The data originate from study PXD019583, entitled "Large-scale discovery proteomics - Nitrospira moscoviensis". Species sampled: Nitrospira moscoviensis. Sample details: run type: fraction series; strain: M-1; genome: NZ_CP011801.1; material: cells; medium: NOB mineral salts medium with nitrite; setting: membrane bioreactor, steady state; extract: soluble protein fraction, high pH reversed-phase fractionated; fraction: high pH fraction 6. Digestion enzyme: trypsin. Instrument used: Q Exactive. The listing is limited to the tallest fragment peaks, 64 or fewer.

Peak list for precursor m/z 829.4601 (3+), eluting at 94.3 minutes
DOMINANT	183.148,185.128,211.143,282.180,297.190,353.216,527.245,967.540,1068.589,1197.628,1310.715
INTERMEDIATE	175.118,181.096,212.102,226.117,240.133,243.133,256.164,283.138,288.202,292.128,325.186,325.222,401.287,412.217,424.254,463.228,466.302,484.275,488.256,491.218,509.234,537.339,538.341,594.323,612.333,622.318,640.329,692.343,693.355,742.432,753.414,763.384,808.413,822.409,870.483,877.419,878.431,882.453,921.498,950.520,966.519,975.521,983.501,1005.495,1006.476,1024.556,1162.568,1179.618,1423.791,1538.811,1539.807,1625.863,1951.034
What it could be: {"AIAPLAPGGISDIIETPQGFHIIR": "almost certain, 99%"}
Modifications: none | Formula: C114H184N30O32 | Calculated mass: 2485.3693 Da | Mass error: -4.3 ppm | Share of listed intensity explained: 74% | Bond coverage: 18 of 23 | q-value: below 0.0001
Ions assigned:
mz,ion
175.118,y1
183.148,internal PL-CO
185.128,b2
211.143,internal PL
212.102,internal PGG
226.117,internal PQ
243.133,internal IE
256.164,b3
282.180,internal IAP
283.138,internal PQG
288.202,y2
325.186,internal PGGI
325.222,a4
353.216,b4
401.287,y3
412.217,internal PGGIS
466.302,b5
484.275,y8(2+)
527.245,internal PGGISD
537.339,b6
538.341,y4
742.432,y6
870.483,y7
950.520,y8-NH3
966.519,y18-H2O(2+)
967.540,y8
975.521,y18(2+)
1068.589,y9
1179.618,y10-H2O
1197.628,y10
1310.715,y11
1423.791,y12
1538.811,y13
1539.807,y13 isotope
1625.863,y14